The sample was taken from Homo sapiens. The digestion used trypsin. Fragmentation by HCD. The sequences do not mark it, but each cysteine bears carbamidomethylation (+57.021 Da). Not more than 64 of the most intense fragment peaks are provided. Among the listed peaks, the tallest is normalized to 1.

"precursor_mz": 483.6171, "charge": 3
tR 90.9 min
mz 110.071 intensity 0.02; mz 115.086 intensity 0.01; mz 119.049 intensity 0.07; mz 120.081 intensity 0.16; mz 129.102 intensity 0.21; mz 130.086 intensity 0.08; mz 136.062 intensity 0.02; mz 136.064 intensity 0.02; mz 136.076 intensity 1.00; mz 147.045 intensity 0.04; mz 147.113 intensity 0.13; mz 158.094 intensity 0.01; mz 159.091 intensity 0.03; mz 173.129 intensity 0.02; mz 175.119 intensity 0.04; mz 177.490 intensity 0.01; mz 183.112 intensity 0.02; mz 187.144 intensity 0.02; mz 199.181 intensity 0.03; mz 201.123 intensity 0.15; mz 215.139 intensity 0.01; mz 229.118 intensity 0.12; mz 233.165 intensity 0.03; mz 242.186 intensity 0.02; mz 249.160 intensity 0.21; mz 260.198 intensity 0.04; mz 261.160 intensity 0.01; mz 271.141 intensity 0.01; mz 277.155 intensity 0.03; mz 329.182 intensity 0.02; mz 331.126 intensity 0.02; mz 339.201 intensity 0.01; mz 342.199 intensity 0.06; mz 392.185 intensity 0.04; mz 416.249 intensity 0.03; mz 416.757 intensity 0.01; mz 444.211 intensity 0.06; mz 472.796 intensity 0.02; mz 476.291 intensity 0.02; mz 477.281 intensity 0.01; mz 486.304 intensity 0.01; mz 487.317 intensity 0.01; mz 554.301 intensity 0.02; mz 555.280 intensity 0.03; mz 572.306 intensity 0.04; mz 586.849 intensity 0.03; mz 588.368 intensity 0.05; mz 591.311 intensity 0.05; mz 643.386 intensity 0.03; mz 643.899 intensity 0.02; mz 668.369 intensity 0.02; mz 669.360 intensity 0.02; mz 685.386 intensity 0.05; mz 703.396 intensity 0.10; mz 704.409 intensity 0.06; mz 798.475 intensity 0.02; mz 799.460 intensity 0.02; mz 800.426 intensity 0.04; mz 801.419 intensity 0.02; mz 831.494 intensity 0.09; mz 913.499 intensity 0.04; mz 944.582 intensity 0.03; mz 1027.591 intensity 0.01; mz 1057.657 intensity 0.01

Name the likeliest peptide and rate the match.
  YLDLLKDTNLIK 0.99

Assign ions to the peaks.
y1	147.11
y2	260.20
y3^2	187.14
y4	487.32
y5	588.37
y6	703.40
y7	831.49
y7^2	416.25
y8	944.58
y8^2	472.80
y9	1057.66
y10^2	586.85
y11^2	643.39
b2	277.16
b3	392.19
y1-18	129.10
y1-17	130.09
y2-18	242.19
y6-18	685.39
a2	249.16
int LD-28	201.12
int LD	229.12
int TNL	329.18
int DTN	331.13
int DTNL	444.21
imm Y	136.08

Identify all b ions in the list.
b2 and b3.

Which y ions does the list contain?
y1, y2, y3, y4, y5, y6, y7, y8, y9, y10 and y11.

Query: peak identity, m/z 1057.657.
m/z 1057.657 corresponds to y9, i.e. the last 9 residues (LLKDTNLIK), charge 1+.